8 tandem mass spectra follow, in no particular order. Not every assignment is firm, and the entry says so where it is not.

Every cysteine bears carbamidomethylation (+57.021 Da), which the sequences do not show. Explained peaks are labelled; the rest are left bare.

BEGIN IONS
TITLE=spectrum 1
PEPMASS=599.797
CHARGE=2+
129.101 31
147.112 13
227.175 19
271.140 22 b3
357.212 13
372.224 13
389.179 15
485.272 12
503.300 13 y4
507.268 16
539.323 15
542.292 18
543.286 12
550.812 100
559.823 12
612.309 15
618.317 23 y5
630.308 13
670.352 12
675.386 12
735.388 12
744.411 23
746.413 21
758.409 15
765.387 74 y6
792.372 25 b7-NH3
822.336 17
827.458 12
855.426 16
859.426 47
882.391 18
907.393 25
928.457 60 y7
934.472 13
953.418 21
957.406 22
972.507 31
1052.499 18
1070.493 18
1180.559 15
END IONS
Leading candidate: GNVYFDLQSR
Confidence in the match: 80%
Could also be: none of these, 20%

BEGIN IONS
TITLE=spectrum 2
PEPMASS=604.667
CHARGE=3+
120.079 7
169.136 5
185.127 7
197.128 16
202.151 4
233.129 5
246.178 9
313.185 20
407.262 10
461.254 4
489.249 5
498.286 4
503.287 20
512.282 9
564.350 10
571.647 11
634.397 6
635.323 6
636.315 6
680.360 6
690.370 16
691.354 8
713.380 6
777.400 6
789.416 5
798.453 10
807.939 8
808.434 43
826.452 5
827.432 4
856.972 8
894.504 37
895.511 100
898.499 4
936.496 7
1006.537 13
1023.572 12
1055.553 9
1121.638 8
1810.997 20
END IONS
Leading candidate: unidentified

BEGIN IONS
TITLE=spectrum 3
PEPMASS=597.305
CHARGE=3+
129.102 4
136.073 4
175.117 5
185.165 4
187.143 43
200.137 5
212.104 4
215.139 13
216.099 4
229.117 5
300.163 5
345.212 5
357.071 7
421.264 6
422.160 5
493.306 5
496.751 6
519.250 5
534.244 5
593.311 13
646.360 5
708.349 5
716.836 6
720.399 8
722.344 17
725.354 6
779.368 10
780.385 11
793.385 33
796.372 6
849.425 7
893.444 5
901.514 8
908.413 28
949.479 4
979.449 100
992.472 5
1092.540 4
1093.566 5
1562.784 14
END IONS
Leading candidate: no confident match

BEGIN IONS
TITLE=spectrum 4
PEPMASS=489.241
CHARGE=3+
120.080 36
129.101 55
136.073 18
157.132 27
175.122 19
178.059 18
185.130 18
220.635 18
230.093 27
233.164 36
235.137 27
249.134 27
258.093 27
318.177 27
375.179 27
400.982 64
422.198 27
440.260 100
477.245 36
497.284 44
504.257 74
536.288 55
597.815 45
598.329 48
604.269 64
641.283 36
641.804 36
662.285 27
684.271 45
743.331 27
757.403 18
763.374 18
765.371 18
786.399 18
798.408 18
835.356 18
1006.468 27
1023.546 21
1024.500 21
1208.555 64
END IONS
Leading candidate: no confident match

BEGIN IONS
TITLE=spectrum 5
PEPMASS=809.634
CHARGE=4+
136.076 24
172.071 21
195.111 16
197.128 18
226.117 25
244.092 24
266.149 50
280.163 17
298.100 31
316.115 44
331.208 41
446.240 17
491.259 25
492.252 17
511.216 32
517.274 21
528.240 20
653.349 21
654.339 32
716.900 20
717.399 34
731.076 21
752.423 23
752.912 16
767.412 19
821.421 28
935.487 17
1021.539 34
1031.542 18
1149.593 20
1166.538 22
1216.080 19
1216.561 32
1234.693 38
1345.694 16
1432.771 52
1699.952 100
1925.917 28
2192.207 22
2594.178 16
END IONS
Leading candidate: not identified

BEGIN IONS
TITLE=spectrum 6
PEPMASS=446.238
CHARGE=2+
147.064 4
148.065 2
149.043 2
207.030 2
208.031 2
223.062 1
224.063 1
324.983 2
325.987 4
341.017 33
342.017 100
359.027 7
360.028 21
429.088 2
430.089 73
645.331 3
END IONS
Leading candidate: not identified

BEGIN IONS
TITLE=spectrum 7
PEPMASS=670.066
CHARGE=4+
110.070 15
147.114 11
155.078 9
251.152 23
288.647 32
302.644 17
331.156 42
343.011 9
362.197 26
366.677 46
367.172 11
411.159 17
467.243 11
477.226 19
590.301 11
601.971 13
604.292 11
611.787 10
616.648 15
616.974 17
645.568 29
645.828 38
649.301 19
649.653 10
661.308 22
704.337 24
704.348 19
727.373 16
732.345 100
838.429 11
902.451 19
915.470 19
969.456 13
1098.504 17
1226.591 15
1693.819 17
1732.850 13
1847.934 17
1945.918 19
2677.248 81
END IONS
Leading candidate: no reliable match

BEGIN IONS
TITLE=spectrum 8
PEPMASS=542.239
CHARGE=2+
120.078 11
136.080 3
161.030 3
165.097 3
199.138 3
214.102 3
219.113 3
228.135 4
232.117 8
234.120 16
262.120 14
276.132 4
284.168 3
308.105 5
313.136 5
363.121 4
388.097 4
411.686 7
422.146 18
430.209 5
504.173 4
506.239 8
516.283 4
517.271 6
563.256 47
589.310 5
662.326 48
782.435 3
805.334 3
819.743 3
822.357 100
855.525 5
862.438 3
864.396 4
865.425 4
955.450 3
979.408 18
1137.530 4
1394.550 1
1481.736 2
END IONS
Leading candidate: none found

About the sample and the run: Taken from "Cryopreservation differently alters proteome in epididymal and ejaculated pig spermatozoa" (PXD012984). Source species: Sus scrofa domesticus. Sample details: material: spermatozoa. Proteolytic enzyme: trypsin. Mass spectrometer: TripleTOF 5600.